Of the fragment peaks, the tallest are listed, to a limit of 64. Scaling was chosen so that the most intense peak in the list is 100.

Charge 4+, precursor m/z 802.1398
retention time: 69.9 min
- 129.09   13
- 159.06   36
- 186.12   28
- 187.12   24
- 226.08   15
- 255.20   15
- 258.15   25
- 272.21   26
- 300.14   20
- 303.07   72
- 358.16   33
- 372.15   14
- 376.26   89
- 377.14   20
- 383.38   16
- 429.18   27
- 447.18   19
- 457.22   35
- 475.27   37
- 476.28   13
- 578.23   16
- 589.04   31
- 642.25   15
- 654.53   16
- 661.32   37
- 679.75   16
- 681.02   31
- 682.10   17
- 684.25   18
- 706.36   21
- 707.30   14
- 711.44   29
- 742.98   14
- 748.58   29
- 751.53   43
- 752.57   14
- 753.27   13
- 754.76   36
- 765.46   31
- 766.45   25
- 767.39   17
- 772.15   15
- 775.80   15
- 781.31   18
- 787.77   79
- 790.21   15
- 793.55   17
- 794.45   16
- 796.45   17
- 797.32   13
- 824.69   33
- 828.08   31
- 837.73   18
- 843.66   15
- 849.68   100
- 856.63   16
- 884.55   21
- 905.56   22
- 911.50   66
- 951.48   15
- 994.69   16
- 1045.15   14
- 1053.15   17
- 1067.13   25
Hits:
1. (pyro)-QYTVWGQVESGM(ox)EHVDALPKGEPPRNPGK (very likely)
Modifications: cyclisation to pyroglutamate on the N-terminus and oxidation on M12 | Molecular formula: C141H213N39O45S | Calculated monoisotopic mass: 3204.5298 Da | Precursor mass error: +0.1 ppm | Backbone bonds with an ion: 10 of 28 | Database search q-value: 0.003 | Measured neutral mass: 3204.530 Da | Order not fixed by the main ion series: Q1-T3, G6-V8, E9-G11, M12-E13, H14-D16, A17-L18, P19-K20, G21-E22, P23-K29
Peak identities: 129.09 = y1-H2O, 159.06 = W immonium, 186.12 = y2-H2O, 258.15 = b2-NH3, 358.16 = b3-H2O, 376.26 = b3, 377.14 = b3 isotope, 383.38 = y7²⁺, 457.22 = b4-H2O, 475.27 = b4, 476.28 = b4 isotope, 589.04 = y11²⁺, 661.32 = b5, 681.02 = y13²⁺, 754.76 = y21³⁺, 765.46 = y7, 787.77 = y22³⁺ or y15²⁺, 856.63 = y16²⁺, 911.50 = y25³⁺, 951.48 = y9, 994.69 = y18²⁺

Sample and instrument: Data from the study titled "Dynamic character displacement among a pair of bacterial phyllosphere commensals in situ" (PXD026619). The study covers Rhizobium sp. Leaf68 and Sphingomonas sp. Leaf257. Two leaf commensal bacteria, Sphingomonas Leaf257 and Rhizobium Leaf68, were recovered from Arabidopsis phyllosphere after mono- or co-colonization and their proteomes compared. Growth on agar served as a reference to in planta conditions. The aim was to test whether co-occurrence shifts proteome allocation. Digestion of the proteins employed trypsin. Tandem mass spectra were obtained on Orbitrap Fusion by means of HCD fragmentation. Fragments were measured at unit resolution, so match them within 0.5 m/z.